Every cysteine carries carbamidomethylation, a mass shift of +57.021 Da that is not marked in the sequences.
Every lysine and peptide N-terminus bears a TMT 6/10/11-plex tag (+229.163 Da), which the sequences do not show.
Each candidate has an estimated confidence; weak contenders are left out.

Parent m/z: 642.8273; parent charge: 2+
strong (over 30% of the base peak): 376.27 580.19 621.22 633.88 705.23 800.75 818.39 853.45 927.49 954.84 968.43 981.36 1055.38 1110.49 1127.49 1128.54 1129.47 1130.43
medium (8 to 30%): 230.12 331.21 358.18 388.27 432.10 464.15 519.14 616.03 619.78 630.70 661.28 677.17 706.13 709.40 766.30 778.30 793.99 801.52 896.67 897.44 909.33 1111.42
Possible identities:
- SAMGELYER (high, 99%)
Modified residues: only the fixed ones | Monoisotopic mass: 1283.6383 Da | Precursor error: +1.4 ppm | Share of listed intensity explained: 45% | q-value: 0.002 | Source protein: Neurofilament heavy polypeptide (NEFH, P12036) | Protein positions: 140-148 | Taxon: Homo sapiens | Measured neutral mass: 1283.640 Da | Order taken from the database: none
Annotated peaks:
  580.19 y(4)
  709.40 y(5) +E
  766.30 y(6) +G
  968.43 y(8) +AM
  388.27 b(2) +SA
  519.14 b(3) +M
  705.23 b(5) +GE
  818.39 b(6) +L
  981.36 b(7) +Y
  1110.49 b(8) +E
  633.88 p-H2O++
  706.13 b(5) M+1
  1111.42 b(8) M+1

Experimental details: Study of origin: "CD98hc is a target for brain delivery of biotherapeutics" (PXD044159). Sample origin: Homo sapiens. Digestion: trypsin. MS2 spectra: CID, acquired on Orbitrap Fusion. MS2 resolution: low (0.5 m/z tolerance).